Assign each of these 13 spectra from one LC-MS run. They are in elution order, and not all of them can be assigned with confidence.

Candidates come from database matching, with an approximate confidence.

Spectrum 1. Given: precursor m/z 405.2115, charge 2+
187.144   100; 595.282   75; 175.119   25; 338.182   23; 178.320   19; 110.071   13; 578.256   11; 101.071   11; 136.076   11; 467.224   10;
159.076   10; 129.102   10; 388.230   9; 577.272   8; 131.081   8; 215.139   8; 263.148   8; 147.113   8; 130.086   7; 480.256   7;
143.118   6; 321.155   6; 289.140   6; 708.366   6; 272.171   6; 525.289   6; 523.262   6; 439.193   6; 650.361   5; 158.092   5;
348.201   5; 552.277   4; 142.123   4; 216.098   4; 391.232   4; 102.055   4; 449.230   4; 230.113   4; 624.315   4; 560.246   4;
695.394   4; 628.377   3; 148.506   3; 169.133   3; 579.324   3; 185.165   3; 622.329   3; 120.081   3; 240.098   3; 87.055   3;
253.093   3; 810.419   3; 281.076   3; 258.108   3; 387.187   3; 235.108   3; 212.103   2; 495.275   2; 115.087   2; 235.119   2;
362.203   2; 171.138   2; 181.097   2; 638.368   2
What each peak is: 175.119 [y1], 338.182 [y2], 595.282 [y5], 708.366 [y6], 215.139 [b2], 158.092 [y1-NH3], 321.155 [y2-NH3], 577.272 [y5-H2O], 578.256 [y5-NH3], 289.140 [y5-H2O^2+], 187.144 [a2], 240.098 [int. AEG-H2O], 258.108 [int. AEG], 102.055 [imm(E)], 136.076 [imm(Y)]
Matches:
- TLAEGYR	less likely, 25%
- TLDFSAR	less likely, 15%
- TIDFSAR	less likely, 15%

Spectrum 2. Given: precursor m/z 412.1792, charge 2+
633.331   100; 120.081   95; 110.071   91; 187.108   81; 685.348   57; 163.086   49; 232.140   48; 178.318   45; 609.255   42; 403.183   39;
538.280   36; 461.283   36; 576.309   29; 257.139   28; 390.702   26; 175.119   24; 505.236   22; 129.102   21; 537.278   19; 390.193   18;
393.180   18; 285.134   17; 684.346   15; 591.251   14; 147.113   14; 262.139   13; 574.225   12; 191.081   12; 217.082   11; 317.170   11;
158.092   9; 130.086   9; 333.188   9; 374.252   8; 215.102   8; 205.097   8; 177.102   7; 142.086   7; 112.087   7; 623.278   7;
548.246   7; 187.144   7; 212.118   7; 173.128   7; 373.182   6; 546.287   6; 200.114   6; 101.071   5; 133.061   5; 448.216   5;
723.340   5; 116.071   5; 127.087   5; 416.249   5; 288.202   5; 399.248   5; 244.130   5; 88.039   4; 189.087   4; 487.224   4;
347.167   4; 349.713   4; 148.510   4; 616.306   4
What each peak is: 147.113 [y1], 262.139 [y2], 393.180 [y3], 609.255 [y5], 215.102 [b2], 129.102 [y1-H2O], 130.086 [y1-NH3], 244.130 [y2-H2O], 88.039 [a1], 187.108 [a2]
Matches:
- DVSEMDK	about even, 40%

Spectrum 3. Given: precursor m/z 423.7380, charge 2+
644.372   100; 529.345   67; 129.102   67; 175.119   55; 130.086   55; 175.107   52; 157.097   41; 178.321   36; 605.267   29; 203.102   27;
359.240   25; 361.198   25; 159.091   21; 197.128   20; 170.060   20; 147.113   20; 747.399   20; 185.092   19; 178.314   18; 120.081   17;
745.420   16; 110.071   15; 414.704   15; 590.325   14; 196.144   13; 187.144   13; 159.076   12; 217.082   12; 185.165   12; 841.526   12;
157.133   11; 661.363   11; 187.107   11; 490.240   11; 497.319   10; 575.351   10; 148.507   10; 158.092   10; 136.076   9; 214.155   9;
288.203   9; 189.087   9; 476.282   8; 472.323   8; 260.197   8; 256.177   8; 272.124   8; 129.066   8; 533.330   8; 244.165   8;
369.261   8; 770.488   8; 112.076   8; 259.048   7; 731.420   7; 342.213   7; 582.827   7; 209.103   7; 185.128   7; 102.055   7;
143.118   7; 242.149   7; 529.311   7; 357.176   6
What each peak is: 175.119 [y1], 288.203 [y2], 359.240 [y3], 472.323 [y4], 529.345 [y5], 644.372 [y6], 745.420 [y7], 203.102 [b2], 158.092 [y1-NH3], 342.213 [y3-NH3], 185.092 [b2-H2O], 175.107 [a2], 242.149 [int. GIA], 357.176 [int. DGIA]
Matches:
- TTDGIALR	highly likely, 85%
- TTDGLALR	less likely, 10%

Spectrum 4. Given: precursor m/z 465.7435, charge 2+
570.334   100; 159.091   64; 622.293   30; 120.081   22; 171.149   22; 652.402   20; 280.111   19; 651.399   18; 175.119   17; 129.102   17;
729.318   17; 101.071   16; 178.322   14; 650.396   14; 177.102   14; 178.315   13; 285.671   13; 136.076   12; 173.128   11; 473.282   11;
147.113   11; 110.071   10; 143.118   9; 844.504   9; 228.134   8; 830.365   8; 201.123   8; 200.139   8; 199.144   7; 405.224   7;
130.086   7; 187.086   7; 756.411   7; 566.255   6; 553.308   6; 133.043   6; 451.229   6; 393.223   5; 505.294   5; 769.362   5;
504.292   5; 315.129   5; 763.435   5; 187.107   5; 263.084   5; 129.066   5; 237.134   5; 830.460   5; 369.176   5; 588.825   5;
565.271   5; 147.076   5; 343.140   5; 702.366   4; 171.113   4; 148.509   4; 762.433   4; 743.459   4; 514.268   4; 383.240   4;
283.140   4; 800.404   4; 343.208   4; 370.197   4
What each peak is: 175.119 [y1], 473.282 [y4], 570.334 [y5], 285.671 [y5^2+], 756.411 [y6], 553.308 [y5-NH3], 370.197 [y6-NH3^2+], 343.140 [b3-H2O], 147.076 [a2], 283.140 [int. PGQ], 101.071 [imm(Q)], 159.091 [imm(W)]
Matches:
- SSWPGQIR	more likely than not, 80%

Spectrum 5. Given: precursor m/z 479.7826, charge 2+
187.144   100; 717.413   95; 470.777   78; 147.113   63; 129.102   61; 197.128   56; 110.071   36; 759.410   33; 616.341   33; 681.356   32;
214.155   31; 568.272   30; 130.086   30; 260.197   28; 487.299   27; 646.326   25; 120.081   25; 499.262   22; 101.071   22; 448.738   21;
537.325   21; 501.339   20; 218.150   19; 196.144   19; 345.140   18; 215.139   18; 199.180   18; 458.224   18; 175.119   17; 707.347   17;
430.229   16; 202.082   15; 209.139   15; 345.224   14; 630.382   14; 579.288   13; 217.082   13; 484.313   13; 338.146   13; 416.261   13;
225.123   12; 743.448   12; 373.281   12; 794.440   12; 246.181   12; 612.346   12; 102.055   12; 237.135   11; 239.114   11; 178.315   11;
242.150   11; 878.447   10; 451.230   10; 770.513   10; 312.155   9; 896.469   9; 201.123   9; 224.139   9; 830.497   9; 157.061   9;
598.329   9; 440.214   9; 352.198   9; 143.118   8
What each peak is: 147.113 [y1], 260.197 [y2], 717.413 [y6], 830.497 [y7], 242.150 [b2], 129.102 [y1-H2O], 130.086 [y1-NH3], 224.139 [b2-H2O], 225.123 [b2-NH3], 681.356 [b6-H2O], 794.440 [b7-H2O], 101.071 [a1], 214.155 [a2], 470.777 [parent-H2O^2+], 345.140 [int. ENT], 458.224 [int. IENT], 102.055 [imm(E)]
Matches:
- QLIENTLK	highly likely, 85%

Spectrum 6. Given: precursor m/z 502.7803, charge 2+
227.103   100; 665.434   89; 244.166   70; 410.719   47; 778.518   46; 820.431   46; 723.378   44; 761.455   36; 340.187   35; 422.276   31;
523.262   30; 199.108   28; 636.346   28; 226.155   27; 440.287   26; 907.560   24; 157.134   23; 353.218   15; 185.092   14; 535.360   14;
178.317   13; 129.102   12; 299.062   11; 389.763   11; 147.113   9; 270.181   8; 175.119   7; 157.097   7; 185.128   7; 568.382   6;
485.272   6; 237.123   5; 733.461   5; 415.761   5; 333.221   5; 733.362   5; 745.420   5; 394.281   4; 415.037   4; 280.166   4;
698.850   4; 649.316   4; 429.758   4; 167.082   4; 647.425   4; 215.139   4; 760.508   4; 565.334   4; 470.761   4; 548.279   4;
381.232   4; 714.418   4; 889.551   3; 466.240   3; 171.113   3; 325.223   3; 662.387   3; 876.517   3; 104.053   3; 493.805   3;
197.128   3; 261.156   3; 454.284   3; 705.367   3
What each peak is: 175.119 [y1], 466.240 [y3], 523.262 [y4], 636.346 [y5], 723.378 [y6], 820.431 [y7], 410.719 [y7^2+], 185.128 [b2], 705.367 [y6-H2O], 157.134 [a2]
Matches:
- ALPSIGYQR	highly likely, 95%

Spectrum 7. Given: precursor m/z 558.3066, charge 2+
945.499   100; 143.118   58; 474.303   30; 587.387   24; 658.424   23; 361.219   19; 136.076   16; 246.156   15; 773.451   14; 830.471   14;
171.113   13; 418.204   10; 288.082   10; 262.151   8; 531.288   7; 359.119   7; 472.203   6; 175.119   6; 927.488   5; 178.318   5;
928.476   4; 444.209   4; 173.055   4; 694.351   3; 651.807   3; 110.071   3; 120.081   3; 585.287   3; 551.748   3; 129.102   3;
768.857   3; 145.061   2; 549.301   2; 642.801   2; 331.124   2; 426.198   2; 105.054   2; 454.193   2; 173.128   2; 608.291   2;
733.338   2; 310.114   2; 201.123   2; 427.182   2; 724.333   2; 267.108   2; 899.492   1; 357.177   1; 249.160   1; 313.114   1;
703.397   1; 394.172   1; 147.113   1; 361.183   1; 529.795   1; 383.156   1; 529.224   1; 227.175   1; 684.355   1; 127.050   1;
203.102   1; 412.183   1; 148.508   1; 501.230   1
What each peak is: 175.119 [y1], 262.151 [y2], 361.219 [y3], 474.303 [y4], 587.387 [y5], 945.499 [y8], 171.113 [b2], 529.224 [b5], 927.488 [y8-H2O], 928.476 [y8-NH3], 143.118 [a2], 501.230 [a5], 549.301 [parent-H2O^2+], 227.175 [int. LL], 359.119 [int. QDD], 472.203 [int. QDDL]
Matches:
- LGQDDLLVSR	highly likely, 85%

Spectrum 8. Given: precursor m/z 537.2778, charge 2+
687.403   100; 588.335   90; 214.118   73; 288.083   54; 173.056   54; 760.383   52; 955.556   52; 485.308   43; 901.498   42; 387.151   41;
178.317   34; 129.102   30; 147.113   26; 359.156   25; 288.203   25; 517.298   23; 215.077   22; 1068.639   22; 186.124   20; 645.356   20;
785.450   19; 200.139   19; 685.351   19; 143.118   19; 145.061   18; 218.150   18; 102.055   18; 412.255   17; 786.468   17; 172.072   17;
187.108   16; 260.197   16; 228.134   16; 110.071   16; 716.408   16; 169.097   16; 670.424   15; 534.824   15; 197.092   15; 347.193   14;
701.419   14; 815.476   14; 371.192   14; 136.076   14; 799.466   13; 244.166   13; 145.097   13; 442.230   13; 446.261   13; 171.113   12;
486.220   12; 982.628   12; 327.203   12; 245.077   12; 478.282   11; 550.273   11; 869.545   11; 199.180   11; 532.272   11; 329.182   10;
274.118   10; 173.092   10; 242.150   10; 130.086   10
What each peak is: 147.113 [y1], 218.150 [y2], 588.335 [y6], 687.403 [y7], 387.151 [b4], 486.220 [b5], 129.102 [y1-H2O], 130.086 [y1-NH3], 200.139 [y2-H2O], 359.156 [a4], 228.134 [int. VGA], 371.192 [int. GAEL], 102.055 [imm(E)]
Matches:
- GEAEVGAELAK	about even, 60%

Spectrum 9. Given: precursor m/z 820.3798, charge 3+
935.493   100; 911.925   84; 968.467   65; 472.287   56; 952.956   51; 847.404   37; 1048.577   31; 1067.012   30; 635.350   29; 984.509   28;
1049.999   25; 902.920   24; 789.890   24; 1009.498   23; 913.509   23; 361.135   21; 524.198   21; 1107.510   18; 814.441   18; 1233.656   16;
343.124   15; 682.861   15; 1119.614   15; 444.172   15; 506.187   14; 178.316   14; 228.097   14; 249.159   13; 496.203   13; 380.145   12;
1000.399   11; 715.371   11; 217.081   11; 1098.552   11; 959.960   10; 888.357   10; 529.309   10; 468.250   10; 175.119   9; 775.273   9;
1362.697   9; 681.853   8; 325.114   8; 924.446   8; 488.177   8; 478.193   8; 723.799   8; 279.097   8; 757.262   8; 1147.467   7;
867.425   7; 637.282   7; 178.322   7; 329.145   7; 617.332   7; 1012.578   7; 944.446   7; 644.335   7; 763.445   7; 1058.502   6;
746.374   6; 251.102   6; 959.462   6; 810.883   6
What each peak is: -
Matches: no reliable match

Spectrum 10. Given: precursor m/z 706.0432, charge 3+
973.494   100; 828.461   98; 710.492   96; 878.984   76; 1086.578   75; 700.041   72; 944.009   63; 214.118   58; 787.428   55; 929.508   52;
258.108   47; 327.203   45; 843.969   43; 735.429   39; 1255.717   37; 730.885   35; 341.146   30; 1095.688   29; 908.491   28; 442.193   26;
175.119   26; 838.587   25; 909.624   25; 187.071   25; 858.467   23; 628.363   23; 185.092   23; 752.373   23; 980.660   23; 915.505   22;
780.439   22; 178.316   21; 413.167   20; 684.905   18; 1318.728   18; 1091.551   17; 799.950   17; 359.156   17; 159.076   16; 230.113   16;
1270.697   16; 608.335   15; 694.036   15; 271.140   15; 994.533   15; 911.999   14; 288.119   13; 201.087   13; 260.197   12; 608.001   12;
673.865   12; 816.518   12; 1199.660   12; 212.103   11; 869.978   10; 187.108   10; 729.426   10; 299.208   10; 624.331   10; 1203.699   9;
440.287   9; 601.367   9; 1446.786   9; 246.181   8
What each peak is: 175.119 [y1], 752.373 [y6], 1091.551 [y9], 624.331 [y10^2+], 673.865 [y11^2+], 730.885 [y12^2+], 787.428 [y13^2+], 843.969 [y14^2+], 908.491 [y15^2+], 944.009 [y16^2+], 994.533 [y17^2+], 230.113 [b2], 212.103 [b2-H2O], 413.167 [b4-NH3], 700.041 [parent-H2O^3+], 327.203 [int. LNV], 440.287 [int. LLNV]
Matches:
- QTAELLNVRPLEPAFFDR	almost certain, 99%

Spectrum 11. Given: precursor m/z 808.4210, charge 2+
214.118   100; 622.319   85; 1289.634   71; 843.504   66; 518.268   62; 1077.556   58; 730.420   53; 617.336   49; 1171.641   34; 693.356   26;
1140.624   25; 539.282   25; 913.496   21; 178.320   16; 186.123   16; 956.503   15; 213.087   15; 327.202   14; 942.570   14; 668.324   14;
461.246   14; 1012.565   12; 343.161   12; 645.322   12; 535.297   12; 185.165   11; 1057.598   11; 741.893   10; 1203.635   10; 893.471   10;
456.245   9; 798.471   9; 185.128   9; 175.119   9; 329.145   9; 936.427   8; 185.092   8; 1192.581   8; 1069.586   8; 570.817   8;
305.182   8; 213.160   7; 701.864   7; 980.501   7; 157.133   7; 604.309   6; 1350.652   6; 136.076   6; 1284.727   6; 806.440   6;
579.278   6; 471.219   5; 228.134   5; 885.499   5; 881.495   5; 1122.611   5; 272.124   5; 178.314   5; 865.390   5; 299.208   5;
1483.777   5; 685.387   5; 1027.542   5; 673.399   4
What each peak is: -
Matches: no reliable match

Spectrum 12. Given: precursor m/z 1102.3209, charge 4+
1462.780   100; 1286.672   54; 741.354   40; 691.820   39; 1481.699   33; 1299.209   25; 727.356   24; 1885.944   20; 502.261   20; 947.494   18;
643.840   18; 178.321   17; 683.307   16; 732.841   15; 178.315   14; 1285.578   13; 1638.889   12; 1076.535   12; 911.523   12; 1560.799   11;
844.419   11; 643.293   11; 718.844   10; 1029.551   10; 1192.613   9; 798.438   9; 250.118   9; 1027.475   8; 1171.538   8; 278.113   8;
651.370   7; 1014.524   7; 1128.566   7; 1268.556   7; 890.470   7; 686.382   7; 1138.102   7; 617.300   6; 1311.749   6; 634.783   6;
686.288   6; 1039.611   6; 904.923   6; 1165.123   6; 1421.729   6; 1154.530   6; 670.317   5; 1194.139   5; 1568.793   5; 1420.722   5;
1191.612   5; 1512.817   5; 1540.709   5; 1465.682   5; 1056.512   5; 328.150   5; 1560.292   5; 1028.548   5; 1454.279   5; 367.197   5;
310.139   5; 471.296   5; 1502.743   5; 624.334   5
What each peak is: -
Matches: unidentified
A peptide near this m/z would explain some peaks: NYAEHAKELDNPVPTEPLLFIKPGSC[+57.0215]VVPLEGGFAIPTER (4+), giving 278.113 [b2], 502.261 [y4], 686.288 [b6], 686.382 [y6], 890.470 [y8], 947.494 [y9], 1056.512 [b9], 1076.535 [y10], 1171.538 [b10], 1285.578 [b11], 1286.672 [y12], 1481.699 [b13], 1885.944 [y18]

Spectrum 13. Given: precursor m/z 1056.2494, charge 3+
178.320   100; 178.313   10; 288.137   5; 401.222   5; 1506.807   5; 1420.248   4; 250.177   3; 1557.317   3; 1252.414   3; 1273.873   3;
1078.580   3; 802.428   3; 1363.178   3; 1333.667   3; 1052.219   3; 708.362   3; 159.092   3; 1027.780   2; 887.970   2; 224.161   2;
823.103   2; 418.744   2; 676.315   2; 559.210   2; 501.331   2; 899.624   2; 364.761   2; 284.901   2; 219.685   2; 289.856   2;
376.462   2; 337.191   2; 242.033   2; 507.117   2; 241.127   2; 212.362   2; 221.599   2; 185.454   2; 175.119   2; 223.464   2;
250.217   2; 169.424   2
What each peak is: -
Matches: unknown

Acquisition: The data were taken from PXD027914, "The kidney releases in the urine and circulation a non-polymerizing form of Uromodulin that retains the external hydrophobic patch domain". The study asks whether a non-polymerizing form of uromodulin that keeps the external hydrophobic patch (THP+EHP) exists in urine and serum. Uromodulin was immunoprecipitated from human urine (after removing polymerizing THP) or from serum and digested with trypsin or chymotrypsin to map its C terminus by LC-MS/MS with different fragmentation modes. Experimental condition: organism: Homo sapiens; method: Orbitrap Fusion Lumos, trypsin digest, EThcD. Proteolysis was carried out with trypsin. MS/MS fragmentation: HCD.